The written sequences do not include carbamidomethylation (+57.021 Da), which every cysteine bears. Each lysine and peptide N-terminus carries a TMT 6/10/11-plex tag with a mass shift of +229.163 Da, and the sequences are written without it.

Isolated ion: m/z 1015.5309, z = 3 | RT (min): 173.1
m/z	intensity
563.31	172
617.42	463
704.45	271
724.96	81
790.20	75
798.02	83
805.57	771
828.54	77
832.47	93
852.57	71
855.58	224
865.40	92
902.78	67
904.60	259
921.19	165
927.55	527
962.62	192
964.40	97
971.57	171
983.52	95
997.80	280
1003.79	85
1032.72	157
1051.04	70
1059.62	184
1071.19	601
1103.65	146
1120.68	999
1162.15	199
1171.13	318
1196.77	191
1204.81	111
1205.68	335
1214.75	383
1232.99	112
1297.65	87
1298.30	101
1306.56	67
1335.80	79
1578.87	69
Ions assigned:
- b3, 563.31
- y4, 617.42
- y5, 704.45
- y13(2+), 790.20
- b12(2+), 798.02
- y6, 805.57
- b5, 828.54
- b13(2+), 855.58
- y7, 904.60
- b14(2+), 921.19
- b6, 927.55
- b15-H2O(2+), 962.62
- b15(2+), 971.57
- y8, 1032.72
- y18(2+), 1059.62
- b17(2+), 1071.19
- y9, 1103.65
- b18(2+), 1120.68
- b19-H2O(2+), 1162.15
- b19(2+), 1171.13
- y10, 1204.81
- b20-H2O(2+), 1205.68
- b20(2+), 1214.75
- b22-H2O(2+), 1297.65
- b22(2+), 1306.56
- y11, 1335.80
- y13, 1578.87
Peptide candidates:
  FADQHVPEISIQDMTAQVTSPSGK, confident, 99%
Modifications: only the fixed ones | Monoisotopic mass: 3043.5690 Da | Precursor mass error: +0.6 ppm | Matched intensity: 83% | From protein: Isoform 3 of Filamin-A (FLNA, P21333-3) | Location: 2120-2143 | Taxon: Homo sapiens | Observed mass: 3043.571 Da | Order not shown by the fragments: F1-D3, Q4-H5, P7-I11, P21-S22, G23-K24

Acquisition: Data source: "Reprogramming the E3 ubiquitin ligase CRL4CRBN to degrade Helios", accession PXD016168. Sample from Homo sapiens. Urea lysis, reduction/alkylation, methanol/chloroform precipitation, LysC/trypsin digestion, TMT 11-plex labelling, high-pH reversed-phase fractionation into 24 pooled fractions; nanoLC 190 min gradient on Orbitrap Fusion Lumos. The sample: run type: fraction series; strain: Jurkat; material: cells; health: T-cell acute lymphoblastic leukemia cell line; time: 4 hours; tmt channels: vehicle (DMSO) x3, ALV1 1 µM, ALV2 1 µM; fraction: 13. Proteolysis was carried out with trypsin. Precursors were fragmented using CID; instrument: Orbitrap Fusion Lumos. Expect fragment mass errors of up to 0.5 m/z.